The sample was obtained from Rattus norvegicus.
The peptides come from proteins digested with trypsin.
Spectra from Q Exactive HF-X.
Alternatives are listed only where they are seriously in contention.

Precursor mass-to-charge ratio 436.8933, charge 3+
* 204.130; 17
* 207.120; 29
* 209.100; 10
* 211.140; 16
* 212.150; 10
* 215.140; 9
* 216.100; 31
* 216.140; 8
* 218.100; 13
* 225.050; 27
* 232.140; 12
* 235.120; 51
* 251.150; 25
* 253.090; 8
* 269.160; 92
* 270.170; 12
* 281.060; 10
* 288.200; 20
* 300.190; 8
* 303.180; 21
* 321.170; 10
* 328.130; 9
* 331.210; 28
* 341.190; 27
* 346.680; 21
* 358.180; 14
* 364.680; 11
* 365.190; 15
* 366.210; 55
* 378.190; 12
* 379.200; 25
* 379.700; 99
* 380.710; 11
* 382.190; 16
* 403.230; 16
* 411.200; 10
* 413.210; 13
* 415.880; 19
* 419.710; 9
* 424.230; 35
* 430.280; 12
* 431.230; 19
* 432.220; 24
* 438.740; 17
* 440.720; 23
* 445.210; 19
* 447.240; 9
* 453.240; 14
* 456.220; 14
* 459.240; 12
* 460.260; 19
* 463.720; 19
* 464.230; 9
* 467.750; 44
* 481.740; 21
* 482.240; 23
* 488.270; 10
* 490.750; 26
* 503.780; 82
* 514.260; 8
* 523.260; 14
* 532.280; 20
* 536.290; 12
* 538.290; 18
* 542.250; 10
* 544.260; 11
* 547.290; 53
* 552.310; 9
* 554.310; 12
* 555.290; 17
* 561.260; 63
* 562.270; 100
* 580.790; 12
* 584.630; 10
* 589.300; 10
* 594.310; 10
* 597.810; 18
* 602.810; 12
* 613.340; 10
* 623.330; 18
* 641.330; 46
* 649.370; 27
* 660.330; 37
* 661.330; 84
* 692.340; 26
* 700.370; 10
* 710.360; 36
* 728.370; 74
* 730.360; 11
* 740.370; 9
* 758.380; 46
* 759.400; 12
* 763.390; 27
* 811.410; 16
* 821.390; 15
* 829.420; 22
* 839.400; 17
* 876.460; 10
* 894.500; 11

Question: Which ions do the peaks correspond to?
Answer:
216.100 b2
251.150 y2-H2O
269.160 y2
358.180 internal SNR
366.210 y3
403.230 y7²⁺
419.710 b8-H2O²⁺
453.240 y4
460.260 y8²⁺
463.720 b9-NH3²⁺
503.780 y9²⁺
538.290 y10-H2O²⁺
547.290 y10²⁺
552.310 y5
589.300 b11²⁺
597.810 y11²⁺
649.370 y6
839.400 b8-NH3

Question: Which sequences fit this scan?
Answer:
* NTSSNRPVSPHL (prob. 99%)

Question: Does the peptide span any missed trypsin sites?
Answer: No site was missed.

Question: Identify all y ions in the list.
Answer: y2, y3, y4, y5, y6, y7, y8, y9, y10 and y11.